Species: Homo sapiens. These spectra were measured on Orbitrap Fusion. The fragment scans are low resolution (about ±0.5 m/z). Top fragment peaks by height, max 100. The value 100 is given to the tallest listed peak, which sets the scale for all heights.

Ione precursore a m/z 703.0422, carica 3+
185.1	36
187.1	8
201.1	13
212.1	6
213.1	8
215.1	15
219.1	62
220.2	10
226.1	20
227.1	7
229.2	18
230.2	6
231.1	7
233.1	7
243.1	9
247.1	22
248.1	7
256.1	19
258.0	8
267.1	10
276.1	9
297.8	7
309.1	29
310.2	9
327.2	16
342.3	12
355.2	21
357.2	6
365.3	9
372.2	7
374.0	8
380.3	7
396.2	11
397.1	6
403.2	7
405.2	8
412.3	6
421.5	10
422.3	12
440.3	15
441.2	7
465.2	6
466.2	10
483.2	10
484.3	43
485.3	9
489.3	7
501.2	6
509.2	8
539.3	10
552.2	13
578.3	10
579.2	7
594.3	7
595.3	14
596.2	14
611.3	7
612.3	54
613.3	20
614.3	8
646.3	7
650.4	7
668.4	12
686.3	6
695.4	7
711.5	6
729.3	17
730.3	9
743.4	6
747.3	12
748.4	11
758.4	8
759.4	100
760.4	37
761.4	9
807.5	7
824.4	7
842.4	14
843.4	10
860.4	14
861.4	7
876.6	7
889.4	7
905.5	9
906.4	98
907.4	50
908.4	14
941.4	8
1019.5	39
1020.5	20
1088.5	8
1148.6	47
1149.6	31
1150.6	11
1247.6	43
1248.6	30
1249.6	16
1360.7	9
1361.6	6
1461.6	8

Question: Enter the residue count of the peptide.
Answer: Its length is 18 residues.

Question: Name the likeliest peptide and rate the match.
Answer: FVSSPQTIVELFFQEVAR[Label:13C(6)15N(4)]
P(correct): 0.99

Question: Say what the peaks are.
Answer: 185.1 = y_1, 219.1 = a_2, 229.2 = b_2-18, 247.1 = b_2, 256.1 = y_2, 355.2 = y_3, 380.3 = y_6^2+, 403.2 = b_4-18, 466.2 = y_4-18, 484.3 = y_4, 485.3 = y_4 iso1, 594.3 = y_5-18, 595.3 = y_5-17, 612.3 = y_5, 613.3 = y_5 iso1, 646.3 = b_6, 729.3 = b_7-18, 747.3 = b_7, 759.4 = y_6, 760.4 = y_6 iso1, 842.4 = b_8-18, 860.4 = b_8, 861.4 = b_8 iso1, 889.4 = y_7-17, 906.4 = y_7, 907.4 = y_7 iso1, 941.4 = b_9-18, 1019.5 = y_8, 1020.5 = y_8 iso1, 1088.5 = b_10, 1148.6 = y_9, 1149.6 = y_9 iso1, 1247.6 = y_10, 1248.6 = y_10 iso1, 1360.7 = y_11, 1361.6 = y_11 iso1, 1461.6 = y_12

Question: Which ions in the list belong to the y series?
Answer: y1, y2, y3, y4, y5, y6, y7, y8, y9, y10, y11 and y12.

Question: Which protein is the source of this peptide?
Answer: Nuclear pore complex protein Nup160 (NUP160, Q12769), residues 815 to 832.